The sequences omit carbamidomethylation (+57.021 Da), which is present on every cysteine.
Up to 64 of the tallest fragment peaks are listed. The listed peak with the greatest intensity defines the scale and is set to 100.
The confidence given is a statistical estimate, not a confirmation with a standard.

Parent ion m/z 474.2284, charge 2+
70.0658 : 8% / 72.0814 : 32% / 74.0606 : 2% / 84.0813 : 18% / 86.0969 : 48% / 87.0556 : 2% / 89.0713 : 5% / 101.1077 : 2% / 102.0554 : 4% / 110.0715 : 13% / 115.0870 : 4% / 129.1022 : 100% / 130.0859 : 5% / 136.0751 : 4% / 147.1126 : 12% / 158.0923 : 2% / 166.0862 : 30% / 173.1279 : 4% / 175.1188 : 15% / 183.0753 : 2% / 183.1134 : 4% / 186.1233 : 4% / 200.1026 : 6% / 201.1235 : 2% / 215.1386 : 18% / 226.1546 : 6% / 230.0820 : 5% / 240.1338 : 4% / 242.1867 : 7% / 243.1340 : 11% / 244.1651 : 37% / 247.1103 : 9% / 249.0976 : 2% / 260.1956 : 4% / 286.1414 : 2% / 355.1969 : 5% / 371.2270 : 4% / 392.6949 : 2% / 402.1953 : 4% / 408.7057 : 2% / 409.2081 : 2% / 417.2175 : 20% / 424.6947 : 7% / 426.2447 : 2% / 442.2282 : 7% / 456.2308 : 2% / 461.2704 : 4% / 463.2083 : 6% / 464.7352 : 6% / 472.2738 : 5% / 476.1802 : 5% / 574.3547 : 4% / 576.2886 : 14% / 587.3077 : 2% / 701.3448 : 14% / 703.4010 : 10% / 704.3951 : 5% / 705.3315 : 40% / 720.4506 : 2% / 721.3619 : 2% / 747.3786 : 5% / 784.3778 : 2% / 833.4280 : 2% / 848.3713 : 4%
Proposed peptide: VM[+15.9949]NDVEPK
Confidence: secure, 99%
Calculated monoisotopic mass: 946.4430 Da
Intensity explained: 46%
Measured neutral mass: 946.442 Da
Order taken from the database: V5-E6
Peak labels:
ion	m/z
y1 +K	147.11
y2 +P	244.17
y4 +VE	472.27
y5 +D	587.31
y6 +N	701.34
y7++ +M[+15.9949]	424.69
b2 +VM[+15.9949]	247.11
b4 +ND	476.18
y1-H2O	129.10
y1-NH3	130.09
y2-H2O	226.15
y3-H2O	355.20
y7-CH4SO	784.38
y7-CH4SO++	392.69
b2-CH4SO	183.11
p-CH4SO++	442.23
imm P	70.07
imm V	72.08
imm K-NH3	84.08
imm N	87.06
imm K	101.11
imm E	102.06

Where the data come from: Digestion of the proteins employed trypsin.